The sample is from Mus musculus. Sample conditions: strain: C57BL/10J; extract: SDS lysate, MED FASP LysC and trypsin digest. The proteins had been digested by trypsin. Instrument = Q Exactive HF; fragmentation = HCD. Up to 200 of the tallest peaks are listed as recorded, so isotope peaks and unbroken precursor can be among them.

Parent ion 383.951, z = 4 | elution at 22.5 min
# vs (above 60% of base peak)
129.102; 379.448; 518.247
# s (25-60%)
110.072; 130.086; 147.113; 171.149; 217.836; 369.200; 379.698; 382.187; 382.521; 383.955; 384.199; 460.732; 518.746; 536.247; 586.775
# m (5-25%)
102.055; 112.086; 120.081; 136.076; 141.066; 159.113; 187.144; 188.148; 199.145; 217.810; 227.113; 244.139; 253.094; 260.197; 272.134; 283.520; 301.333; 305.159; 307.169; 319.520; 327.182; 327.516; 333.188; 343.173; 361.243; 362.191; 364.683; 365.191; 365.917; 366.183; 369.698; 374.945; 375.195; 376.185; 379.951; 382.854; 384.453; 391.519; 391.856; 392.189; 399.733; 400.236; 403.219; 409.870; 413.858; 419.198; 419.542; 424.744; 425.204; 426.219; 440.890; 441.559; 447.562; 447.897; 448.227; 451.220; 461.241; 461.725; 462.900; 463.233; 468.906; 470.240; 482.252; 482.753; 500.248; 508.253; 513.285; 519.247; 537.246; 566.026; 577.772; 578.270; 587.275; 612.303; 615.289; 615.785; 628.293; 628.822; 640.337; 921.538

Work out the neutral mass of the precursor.
Multiplying (m/z − 1.00728) by 4 gives a neutral mass of 1531.775 Da.

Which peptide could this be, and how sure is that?
SRYEIRDDHTLK
ID confidence: 0.99

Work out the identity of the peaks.
147.11 y1 +K | 260.20 y2 +L | 361.24 y3 +T | 307.17 y5^2+ +DH | 364.68 y6^2+ +D | 333.19 y8^3+ +IR | 362.19 y11^4+ +RYE | 244.14 b2 +SR | 536.25 b4 +YE | 403.22 b6^2+ +IR | 460.73 b7^2+ +D | 518.25 b8^2+ +D | 586.78 b9^2+ +H | 391.52 b9^3+ | 425.20 b10^3+ +T | 462.90 b11^3+ +L | 129.10 y1-18 | 130.09 y1-17 | 227.11 b2-17 | 577.77 b9-18^2+ | 628.29 b10-18^2+ | 508.25 a4 | 379.45 p-18^4+ | 379.70 p-17^4+ | 253.09 internal DH | 272.13 internal RD | 500.25 internal IRDD | 102.06 immonium E | 110.07 immonium H | 112.09 immonium R-17 | 136.08 immonium Y | 379.95 p-17^4+ 13C | 391.86 b9^3+ 13C | 392.19 b9^3+ 13C2 | 463.23 b11^3+ 13C | 518.75 b8^2+ 13C | 519.25 b8^2+ 13C2 | 537.25 b4 13C | 578.27 b9-18^2+ 13C | 587.28 b9^2+ 13C